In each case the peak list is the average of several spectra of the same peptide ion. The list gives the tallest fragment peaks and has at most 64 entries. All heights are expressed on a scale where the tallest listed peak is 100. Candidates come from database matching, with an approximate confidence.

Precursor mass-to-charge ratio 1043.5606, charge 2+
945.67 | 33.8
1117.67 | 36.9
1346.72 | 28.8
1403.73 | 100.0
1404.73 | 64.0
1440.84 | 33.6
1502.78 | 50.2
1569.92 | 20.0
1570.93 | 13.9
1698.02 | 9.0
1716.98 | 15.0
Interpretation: KGAITIVGGGDTASLVEQQNK
Chance of being right: 90%
Could also be: -
Modifications: none | Elemental formula: C88H152N26O32 | Protein match: Phosphoglycerate kinase (PGK, P27362) | Residues: 364-384 | Species: Plasmodium falciparum | Order not shown by the fragments: K1-I4, T5-I6, G9-D11, T12-A13, S14-V16, Q19-K21
Identified fragments: y8 = 945.67 | y10 +TA = 1117.67 | y13 +GGD = 1346.72 | y14 +G = 1403.73 | y15 +V = 1502.78 | y17 +TI = 1716.98 | b16 = 1440.84 | b17 +E = 1569.92 | b18 +Q = 1698.02 | y14 isotope = 1404.73 | b17 isotope = 1570.93

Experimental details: The analysed material came from Plasmodium falciparum. How were the ions fragmented? By CID. Expect fragment mass errors of up to 0.5 m/z.